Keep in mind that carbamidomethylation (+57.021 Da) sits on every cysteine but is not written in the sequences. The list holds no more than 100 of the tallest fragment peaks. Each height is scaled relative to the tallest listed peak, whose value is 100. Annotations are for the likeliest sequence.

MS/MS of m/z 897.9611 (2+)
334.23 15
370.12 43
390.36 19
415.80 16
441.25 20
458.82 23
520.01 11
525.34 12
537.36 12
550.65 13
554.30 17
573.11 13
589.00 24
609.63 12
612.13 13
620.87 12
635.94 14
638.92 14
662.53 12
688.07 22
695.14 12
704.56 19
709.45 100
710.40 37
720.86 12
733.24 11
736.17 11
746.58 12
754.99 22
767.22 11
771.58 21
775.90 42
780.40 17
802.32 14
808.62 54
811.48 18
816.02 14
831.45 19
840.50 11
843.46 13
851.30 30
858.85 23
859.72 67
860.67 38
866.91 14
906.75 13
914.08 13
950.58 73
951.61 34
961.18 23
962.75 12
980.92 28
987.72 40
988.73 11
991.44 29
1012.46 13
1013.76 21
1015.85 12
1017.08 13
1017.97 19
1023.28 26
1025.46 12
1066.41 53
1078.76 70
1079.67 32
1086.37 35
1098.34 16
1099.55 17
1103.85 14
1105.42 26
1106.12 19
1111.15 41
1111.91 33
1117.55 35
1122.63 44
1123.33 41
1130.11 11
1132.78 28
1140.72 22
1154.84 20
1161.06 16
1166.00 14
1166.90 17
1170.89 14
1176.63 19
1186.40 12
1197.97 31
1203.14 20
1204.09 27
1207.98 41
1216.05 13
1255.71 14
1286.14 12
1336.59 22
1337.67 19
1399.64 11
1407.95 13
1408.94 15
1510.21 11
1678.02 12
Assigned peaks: y3 +WGK = 390.36; y4 +F = 537.36; y6 +TA = 709.45; y7 +V = 808.62; y9 +AA = 950.58; y10 +K = 1078.76; y11 +E = 1207.98; y13 +AE = 1407.95; y13^2 = 704.56; y14^2 +T = 754.99; b9 = 987.72; b4-18 = 441.25; y6 13C = 710.40; y9 13C = 951.61; b9 13C = 988.73; y10 13C = 1079.67
Proposed peptides:
#1 (ac)-MLTAEEKAAVTAFWGK [secure, 99%]
Modified residues: acetylation on the N-terminus | Molecular formula: C82H127N19O24S | Monoisotopic mass: 1793.9022 Da | Precursor mass error: +3.0 ppm | Intensity explained: 26% | Backbone bonds with an ion: 9 of 15 | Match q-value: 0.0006 | Measured neutral mass: 1793.908 Da

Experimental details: The sample was taken from Bos taurus. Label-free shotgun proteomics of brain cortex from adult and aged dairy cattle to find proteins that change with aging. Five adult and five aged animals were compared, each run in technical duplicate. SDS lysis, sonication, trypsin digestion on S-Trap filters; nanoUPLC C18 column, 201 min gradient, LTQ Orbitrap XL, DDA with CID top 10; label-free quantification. Sample conditions: material: brain cortex; health: healthy; treatment: adult (7-12 years). Proteolysis was carried out with trypsin. Fragmentation was carried out by CID. MS2 resolution: low (0.5 m/z tolerance).